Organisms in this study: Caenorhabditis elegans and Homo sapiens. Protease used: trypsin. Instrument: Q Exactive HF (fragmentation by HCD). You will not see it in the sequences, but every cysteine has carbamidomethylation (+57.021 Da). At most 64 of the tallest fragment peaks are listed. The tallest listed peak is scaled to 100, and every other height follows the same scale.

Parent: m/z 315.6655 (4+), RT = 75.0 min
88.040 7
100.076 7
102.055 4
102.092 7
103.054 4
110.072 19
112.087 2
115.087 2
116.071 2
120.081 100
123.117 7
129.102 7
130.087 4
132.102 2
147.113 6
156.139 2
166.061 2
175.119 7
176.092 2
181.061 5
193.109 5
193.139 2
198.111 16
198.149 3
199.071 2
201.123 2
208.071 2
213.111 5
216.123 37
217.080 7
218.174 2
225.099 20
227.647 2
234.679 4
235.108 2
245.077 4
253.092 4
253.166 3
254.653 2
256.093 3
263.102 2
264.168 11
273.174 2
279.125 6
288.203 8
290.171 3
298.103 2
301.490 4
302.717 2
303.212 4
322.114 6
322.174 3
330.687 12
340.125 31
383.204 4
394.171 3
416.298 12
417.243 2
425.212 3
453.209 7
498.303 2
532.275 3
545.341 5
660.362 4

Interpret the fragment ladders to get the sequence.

Charge 4+ and m/z 315.6655 put the neutral mass of the precursor at 1258.633 Da.

y series (read from the C-terminus; start 19.018, water plus a proton):
y1 147.113: +128.095 = K
y2 303.212: +156.099 = R
y3 416.298: +113.086 = L/I
y4 545.341: +129.043 = E
y5 660.362: +115.021 = D
From the last y ion up to MH+: 599.28 = unidentified residues

b series | from N-terminus | start H+ (1.007):
b2 225.099: +224.092 = a gap (could be H + S, in either order)
b3 340.125: +115.026 = D
b4 453.209: +113.084 = L/I

Across the two ladders, b 453.209 to the complement of y 660.362: 147.08 = F

Reading, N- to C-terminus: [gap 224.092]DLFDELRK (unresolved stretches are given as masses). L = Leu or Ile.

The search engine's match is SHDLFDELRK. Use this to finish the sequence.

SH accounts for the 224.092 gap (calc. 224.091).
Total: 1258.631 Da calculated, 1258.633 Da from the precursor.

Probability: 99%
Marked peaks: 88.040 immonium D, 102.055 immonium E, 110.072 immonium H, 112.087 immonium R-NH3, 120.081 immonium F, 129.102 y1-H2O, 130.087 y1-NH3, 147.113 y1, 217.080 int. DE-CO, 225.099 b2, 235.108 int. FD-CO, 245.077 int. DE, 253.092 int. HD, 263.102 int. FD, 264.168 y4-H2O 2+, 273.174 y4 2+, 303.212 y2, 322.114 b3-H2O, 322.174 y5-NH3 2+, 330.687 y5 2+, 340.125 b3, 416.298 y3, 425.212 a4, 453.209 b4, 545.341 y4, 660.362 y5